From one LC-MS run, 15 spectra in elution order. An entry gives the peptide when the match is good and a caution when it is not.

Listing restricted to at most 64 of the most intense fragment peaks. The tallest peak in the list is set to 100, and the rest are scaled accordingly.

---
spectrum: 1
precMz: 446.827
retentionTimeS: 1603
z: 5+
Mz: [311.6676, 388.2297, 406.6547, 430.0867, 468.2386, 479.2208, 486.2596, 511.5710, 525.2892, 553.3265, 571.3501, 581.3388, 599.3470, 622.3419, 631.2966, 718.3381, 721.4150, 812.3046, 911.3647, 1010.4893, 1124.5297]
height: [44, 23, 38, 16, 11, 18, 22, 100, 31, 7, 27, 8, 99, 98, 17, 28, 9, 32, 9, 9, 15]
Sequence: unknown
Precursor neutral mass: 2229.099 Da

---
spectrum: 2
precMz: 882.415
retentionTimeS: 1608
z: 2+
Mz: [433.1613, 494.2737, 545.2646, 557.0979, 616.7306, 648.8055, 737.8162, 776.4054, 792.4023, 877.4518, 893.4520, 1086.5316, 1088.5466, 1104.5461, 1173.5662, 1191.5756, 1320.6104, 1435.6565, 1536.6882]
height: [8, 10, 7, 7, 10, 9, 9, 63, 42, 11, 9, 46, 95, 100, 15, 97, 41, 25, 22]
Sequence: LNTDESPNTP[Oxidation]GQYGVR [leaning, 65%]; else LNTDESP[Oxidation]NTPGQYGVR [doubtful, 10%]
The doubt is over which residue is modified.
Precursor neutral mass: 1762.815 Da
Assignments under the best match: 433.1613 [internal TDES], 494.2737 [y(4)+], 792.4023 [y(7)+], 893.4520 [y(8)+], 1086.5316 [y(10)-H2O+], 1104.5461 [y(10)+], 1173.5662 [y(11)-H2O+], 1191.5756 [y(11)+], 1320.6104 [y(12)+], 1435.6565 [y(13)+], 1536.6882 [y(14)+]

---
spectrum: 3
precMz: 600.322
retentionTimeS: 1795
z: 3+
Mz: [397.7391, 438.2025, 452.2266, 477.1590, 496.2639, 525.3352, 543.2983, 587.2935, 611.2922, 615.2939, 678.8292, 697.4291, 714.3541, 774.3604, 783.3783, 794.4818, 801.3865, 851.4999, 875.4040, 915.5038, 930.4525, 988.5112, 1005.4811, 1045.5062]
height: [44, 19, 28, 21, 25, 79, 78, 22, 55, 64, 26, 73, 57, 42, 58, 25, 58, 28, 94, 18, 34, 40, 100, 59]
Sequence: AVSGHYVSFGPTAPIPAK [fairly confident, 90%]
Theoretical neutral mass: 1797.9414 Da
Cleavages seen: 8 of 17
Precursor neutral mass: 1797.944 Da
Termini: one end was not made by the enzyme
Residues whose order the peaks leave open: A1-H5, T12-A13, P14-K18
Assignments: 397.7391 [y(8)++], 452.2266 [b(5)+], 525.3352 [y(5)+], 543.2983 [y(11)++], 587.2935 [a(6)+], 615.2939 [b(6)+], 697.4291 [y(7)+], 714.3541 [b(7)+], 783.3783 [b(8)-H2O+], 794.4818 [y(8)+], 801.3865 [b(8)+], 851.4999 [y(9)+], 930.4525 [b(9)-H2O+], 1005.4811 [b(10)+]

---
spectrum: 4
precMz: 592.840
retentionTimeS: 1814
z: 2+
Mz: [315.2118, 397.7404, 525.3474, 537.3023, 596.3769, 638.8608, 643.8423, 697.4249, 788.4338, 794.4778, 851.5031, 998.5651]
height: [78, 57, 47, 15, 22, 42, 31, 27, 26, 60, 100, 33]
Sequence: VSFGPTAPIPAK [confident, 99%]
Theoretical neutral mass: 1183.6601 Da
Cleavages seen: 6 of 11
Precursor neutral mass: 1183.665 Da
Termini: one end was not made by the enzyme
Residues whose order the peaks leave open: V1-S2, P8-K12
Assignments: 397.7404 [y(8)++], 525.3474 [y(5)+], 596.3769 [y(6)+], 697.4249 [y(7)+], 794.4778 [y(8)+], 851.5031 [y(9)+], 998.5651 [y(10)+]

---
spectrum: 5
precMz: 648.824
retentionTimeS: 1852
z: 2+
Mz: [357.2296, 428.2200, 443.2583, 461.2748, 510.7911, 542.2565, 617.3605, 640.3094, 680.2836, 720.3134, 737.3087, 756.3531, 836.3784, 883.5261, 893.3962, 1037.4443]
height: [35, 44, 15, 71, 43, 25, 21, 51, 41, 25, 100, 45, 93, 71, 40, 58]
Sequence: ALQDIDGVSNLK, carrying an aluminium ion in place of three protons (+23.958 Da) at an undetermined site [fairly confident, 90%]
Precursor neutral mass: 1295.633 Da
Assignments: 428.2200 [b(4)+], 443.2583 [y(4)-H2O+], 461.2748 [y(4)+], 617.3605 [y(6)+], 640.3094 [prec-NH3++], 680.2836 [b(6)+], 737.3087 [b(7)+], 756.3531 [y(7)+], 836.3784 [b(8)+], 1037.4443 [b(10)+]

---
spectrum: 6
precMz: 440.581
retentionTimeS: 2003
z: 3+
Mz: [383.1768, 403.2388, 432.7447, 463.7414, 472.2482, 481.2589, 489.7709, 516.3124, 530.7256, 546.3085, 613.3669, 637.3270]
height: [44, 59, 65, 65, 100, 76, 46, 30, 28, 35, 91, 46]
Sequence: DIINVKPLIDR and an aluminium ion in place of three protons (+23.958 Da), position not fixed by the fragments [tentative, 40%]
Precursor neutral mass: 1318.721 Da
Assignments: 432.7447 [y(7)++], 481.2589 [y(8)-NH3++], 489.7709 [y(8)++], 546.3085 [y(9)++], 637.3270 [y(5)+]

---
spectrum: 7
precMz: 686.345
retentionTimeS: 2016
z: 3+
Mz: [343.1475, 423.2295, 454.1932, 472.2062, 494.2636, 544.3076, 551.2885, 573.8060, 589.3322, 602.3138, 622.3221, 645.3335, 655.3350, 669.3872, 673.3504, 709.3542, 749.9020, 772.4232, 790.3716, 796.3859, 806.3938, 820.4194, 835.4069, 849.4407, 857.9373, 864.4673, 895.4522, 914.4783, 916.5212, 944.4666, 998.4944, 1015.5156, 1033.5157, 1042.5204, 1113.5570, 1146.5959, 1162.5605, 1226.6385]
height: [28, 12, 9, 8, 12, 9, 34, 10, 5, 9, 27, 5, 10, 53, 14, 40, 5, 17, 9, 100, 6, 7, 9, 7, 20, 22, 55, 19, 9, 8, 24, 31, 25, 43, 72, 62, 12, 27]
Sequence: NDIESSK[Carbamidomethyl]LAFVSSAGAFEK [leaning, 70%]
Precursor neutral mass: 2056.013 Da
Assignments: 423.2295 [y(3)+], 454.1932 [b(4)-H2O+], 472.2062 [b(4)+], 494.2636 [y(4)+], 551.2885 [y(5)+], 622.3221 [y(6)+], 709.3542 [y(7)+], 749.9020 [y(14)++], 796.3859 [y(8)+], 857.9373 [y(16)++], 895.4522 [y(9)+], 914.4783 [y(17)++], 944.4666 [b(8)+], 998.4944 [b(9)-NH3+], 1015.5156 [b(9)+], 1042.5204 [y(10)+], 1113.5570 [y(11)+], 1162.5605 [b(10)+], 1226.6385 [y(12)+]

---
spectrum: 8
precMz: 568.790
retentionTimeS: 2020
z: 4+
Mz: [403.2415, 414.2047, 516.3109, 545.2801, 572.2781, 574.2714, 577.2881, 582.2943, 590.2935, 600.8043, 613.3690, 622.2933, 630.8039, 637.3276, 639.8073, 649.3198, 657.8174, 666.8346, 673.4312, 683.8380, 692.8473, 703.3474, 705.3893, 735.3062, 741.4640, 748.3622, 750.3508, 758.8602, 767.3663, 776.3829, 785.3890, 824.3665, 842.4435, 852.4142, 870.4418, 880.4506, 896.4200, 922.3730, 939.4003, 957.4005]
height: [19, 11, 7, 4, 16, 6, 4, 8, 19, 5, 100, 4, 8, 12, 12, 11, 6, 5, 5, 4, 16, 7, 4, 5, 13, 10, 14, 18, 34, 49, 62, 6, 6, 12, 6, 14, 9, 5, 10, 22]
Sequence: AFVGNTIGQANGVYDKPLDLR + an aluminium ion in place of three protons (+23.958 Da) (site open) [tentative, 40%]
Precursor neutral mass: 2271.131 Da
Assignments: 516.3109 [y(4)+], 572.2781 [b(6)-H2O+], 590.2935 [b(6)+], 613.3690 [y(5)+], 683.8380 [y(12)-H2O++], 692.8473 [y(12)++], 741.4640 [y(6)+], 748.3622 [y(13)-NH3++], 776.3829 [y(14)-H2O++], 785.3890 [y(14)++], 870.4418 [b(9)-H2O+], 880.4506 [y(7)+]

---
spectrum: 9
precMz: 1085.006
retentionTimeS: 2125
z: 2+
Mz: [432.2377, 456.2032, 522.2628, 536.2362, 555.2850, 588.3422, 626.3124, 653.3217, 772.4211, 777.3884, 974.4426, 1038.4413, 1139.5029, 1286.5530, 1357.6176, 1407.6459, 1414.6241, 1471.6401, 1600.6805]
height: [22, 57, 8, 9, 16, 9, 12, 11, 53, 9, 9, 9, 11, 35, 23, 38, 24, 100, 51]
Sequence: VLNLEEGGAFTNS[Formyl]SAEDM[Oxidation]LK [doubtful, 20%]; else VLNLEEGGAFTNSS[Formyl]AEDM[Oxidation]LK [doubtful, 20%]
The doubt is over which residue is modified.
Precursor neutral mass: 2167.997 Da
Assignments under the best match: 522.2628 [y(4)+], 974.4426 [y(9)-CH4SO+], 1038.4413 [y(9)+], 1139.5029 [y(10)+], 1286.5530 [y(11)+], 1357.6176 [y(12)+], 1407.6459 [y(14)-CH4SO+], 1414.6241 [y(13)+], 1471.6401 [y(14)+], 1600.6805 [y(15)+]

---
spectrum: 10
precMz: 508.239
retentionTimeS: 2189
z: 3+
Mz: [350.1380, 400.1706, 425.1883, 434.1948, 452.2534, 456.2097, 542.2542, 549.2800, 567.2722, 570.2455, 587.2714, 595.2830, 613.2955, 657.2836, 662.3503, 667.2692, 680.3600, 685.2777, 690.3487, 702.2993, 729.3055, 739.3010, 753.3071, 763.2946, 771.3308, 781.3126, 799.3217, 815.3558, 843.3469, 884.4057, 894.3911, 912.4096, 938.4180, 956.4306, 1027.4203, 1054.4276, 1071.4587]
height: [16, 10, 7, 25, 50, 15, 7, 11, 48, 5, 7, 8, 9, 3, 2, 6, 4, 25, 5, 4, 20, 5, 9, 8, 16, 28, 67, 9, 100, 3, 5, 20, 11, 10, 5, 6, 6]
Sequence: LFDTIDNLDYAAK with an aluminium ion in place of three protons (+23.958 Da) (unlocalised) [tentative, 40%]
Precursor neutral mass: 1521.695 Da
Assignments: 452.2534 [y(4)+], 567.2722 [y(5)+], 662.3503 [y(6)-H2O+], 680.3600 [y(6)+], 729.3055 [b(6)+], 815.3558 [a(7)+], 843.3469 [b(7)+], 938.4180 [b(8)-H2O+], 956.4306 [b(8)+], 1054.4276 [b(9)-NH3+], 1071.4587 [b(9)+]

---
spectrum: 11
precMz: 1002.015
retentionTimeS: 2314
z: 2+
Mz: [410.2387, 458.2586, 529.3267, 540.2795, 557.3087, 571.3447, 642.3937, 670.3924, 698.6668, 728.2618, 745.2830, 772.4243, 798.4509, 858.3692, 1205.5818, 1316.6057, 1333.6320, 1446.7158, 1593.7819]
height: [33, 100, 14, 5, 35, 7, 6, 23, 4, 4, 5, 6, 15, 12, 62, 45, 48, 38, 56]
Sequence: PALQFIQGTDEMTIPDVK [fairly confident, 90%]
Theoretical neutral mass: 2002.0081 Da
Cleavages seen: 6 of 17
Precursor neutral mass: 2002.015 Da
Residues whose order the peaks leave open: P1-Q4, G8-T13, P15-K18
Assignments: 410.2387 [b(4)+], 458.2586 [y(4)+], 540.2795 [b(5)-NH3+], 557.3087 [b(5)+], 571.3447 [y(5)+], 642.3937 [a(6)+], 670.3924 [b(6)+], 798.4509 [b(7)+], 1205.5818 [y(11)+], 1316.6057 [y(12)-NH3+], 1333.6320 [y(12)+], 1446.7158 [y(13)+], 1593.7819 [y(14)+]

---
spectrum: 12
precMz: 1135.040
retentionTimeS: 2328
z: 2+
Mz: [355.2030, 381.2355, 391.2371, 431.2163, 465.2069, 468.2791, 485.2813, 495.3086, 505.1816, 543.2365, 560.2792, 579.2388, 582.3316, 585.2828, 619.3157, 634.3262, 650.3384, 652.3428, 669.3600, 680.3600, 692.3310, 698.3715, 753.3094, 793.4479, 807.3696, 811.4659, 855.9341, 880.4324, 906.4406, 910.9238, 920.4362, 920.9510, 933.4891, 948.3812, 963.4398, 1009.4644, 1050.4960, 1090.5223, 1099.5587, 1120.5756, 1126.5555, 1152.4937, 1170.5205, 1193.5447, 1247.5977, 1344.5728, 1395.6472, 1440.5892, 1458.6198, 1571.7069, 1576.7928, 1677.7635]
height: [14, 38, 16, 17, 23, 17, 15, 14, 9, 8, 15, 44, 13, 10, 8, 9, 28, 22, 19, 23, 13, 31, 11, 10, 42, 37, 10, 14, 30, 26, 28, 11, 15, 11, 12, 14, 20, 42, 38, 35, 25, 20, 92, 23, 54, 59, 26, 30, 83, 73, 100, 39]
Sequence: LTESPGLINSSP[Oxidation]YEDGW[Oxidation]MIK [doubtful, 30%]
Precursor neutral mass: 2268.065 Da
Assignments: 391.2371 [y(3)+], 431.2163 [b(4)+], 585.2828 [b(6)+], 650.3384 [y(5)+], 680.3600 [b(7)-H2O+], 698.3715 [b(7)+], 793.4479 [b(8)-H2O+], 811.4659 [b(8)+], 910.9238 [y(16)-H2O++], 963.4398 [y(17)++], 1099.5587 [b(11)+], 1152.4937 [y(9)-H2O+], 1170.5205 [y(9)+], 1344.5728 [y(11)+], 1440.5892 [y(12)-H2O+], 1458.6198 [y(12)+], 1571.7069 [y(13)+]

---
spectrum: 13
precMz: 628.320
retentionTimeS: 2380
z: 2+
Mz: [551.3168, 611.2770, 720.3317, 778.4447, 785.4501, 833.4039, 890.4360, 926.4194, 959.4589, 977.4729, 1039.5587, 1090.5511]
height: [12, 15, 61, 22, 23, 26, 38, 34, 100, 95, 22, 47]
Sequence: KSEGGFGGLGSLF [fairly confident, 90%]
Theoretical neutral mass: 1254.6245 Da
Cleavages seen: 4 of 12
Precursor neutral mass: 1254.625 Da
Termini: one end was not made by the enzyme
Residues whose order the peaks leave open: K1-G8, L9-G10
Assignments: 720.3317 [b(8)+], 890.4360 [b(10)+], 959.4589 [b(11)-H2O+], 977.4729 [b(11)+], 1090.5511 [b(12)+]

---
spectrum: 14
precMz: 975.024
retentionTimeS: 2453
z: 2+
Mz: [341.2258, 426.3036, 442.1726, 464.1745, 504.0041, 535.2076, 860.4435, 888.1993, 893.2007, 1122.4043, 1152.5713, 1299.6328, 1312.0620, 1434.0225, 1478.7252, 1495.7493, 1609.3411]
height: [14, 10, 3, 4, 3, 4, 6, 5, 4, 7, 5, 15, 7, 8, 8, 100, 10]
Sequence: LGIGIPVFYETQIDNAAK [tentative, 60%]
Precursor neutral mass: 1948.033 Da
Assignments: 860.4435 [y(8)+], 1152.5713 [y(10)+], 1299.6328 [y(11)+], 1478.7252 [y(13)-NH3+], 1495.7493 [y(13)+]

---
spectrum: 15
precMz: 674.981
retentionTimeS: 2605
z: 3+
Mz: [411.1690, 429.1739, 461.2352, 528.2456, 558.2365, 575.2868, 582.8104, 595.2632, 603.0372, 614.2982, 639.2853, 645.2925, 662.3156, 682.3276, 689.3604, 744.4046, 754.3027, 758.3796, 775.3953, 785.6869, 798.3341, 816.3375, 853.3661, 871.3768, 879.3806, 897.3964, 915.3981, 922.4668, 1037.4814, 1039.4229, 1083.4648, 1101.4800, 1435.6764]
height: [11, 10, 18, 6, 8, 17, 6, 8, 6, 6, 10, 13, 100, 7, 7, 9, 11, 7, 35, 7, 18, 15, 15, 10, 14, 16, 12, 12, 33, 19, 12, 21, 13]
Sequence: EFTSVIDVADFLSNGQEK with an aluminium ion in place of three protons (+23.958 Da); the site is not settled [tentative, 40%]
Precursor neutral mass: 2021.921 Da
Assignments: 429.1739 [internal NGQE], 461.2352 [y(4)+], 575.2868 [y(5)+], 645.2925 [y(6)-NH3+], 662.3156 [y(6)+], 758.3796 [y(7)-NH3+], 775.3953 [y(7)+], 798.3341 [b(7)-H2O+], 816.3375 [b(7)+], 897.3964 [b(8)-H2O+], 915.3981 [b(8)+], 922.4668 [y(8)+], 1037.4814 [y(9)+], 1083.4648 [b(10)-H2O+], 1101.4800 [b(10)+]

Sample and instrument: The sample was taken from Arabidopsis thaliana. Conditions of this sample: strain: Col-0; time: 2.5 weeks growth; medium: soil, 16 hour photoperiod. Proteins were digested with trypsin. MS instrument: Q Exactive.